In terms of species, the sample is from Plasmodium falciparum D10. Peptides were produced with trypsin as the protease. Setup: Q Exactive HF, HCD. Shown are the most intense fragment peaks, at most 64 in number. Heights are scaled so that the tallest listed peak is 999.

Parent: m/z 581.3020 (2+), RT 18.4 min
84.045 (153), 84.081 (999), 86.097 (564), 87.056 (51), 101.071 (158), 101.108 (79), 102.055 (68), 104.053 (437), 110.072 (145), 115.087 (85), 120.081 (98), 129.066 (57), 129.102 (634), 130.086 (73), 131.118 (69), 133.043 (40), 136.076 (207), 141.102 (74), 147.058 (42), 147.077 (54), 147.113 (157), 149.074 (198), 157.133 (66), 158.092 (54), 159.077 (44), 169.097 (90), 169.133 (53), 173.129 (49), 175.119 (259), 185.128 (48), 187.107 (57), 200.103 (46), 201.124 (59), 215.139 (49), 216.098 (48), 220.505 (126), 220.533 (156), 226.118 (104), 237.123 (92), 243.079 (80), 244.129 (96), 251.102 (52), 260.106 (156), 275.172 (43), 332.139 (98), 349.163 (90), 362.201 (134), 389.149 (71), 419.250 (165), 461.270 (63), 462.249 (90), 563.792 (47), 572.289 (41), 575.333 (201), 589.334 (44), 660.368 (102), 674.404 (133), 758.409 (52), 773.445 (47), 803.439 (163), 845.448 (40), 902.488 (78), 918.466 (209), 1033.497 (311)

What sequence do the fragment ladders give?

For the precursor at m/z 581.3020 in charge state 2+, the neutral mass is 1160.589 Da.

y ladder as read from the C-terminus, with water plus a proton (19.018) as the base:
y1 175.119: +156.101 = R
y? 349.163: +174.044 = residues not identified by this step
y? 462.249: +113.086 = L/I
y? 575.333: +113.084 = L/I
y? 674.404: +99.071 = V
y? 803.439: +129.035 = E
y? 918.466: +115.027 = D
y? 1033.497: +115.031 = D
Beyond the last y ion, up to the whole peptide (MH+): 128.10 = K

Sequence with mass gaps: KDDEVLL{174.044}R. L is written for L/I.

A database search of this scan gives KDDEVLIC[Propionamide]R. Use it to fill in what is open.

- C[Propionamide]: calculated 174.046, observed 174.044
The peptide's calculated mass is 1160.586 Da.

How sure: very likely
Peak assignments: 84.081 [immonium K-NH3]; 86.097 [immonium L/I]; 1033.497 [y8]; 175.119 [y1]; 918.466 [y7]; 575.333 [y4]; 803.439 [y6]; 84.045 [immonium E-H2O]; 674.404 [y5]; 226.118 [b2-H2O]; 332.139 [y2-NH3]; 244.129 [b2]; 462.249 [y3]; 349.163 [y2]; 101.108 [a1]; 102.055 [immonium E]; 158.092 [y1-NH3]; 572.289 [parent-H2O++]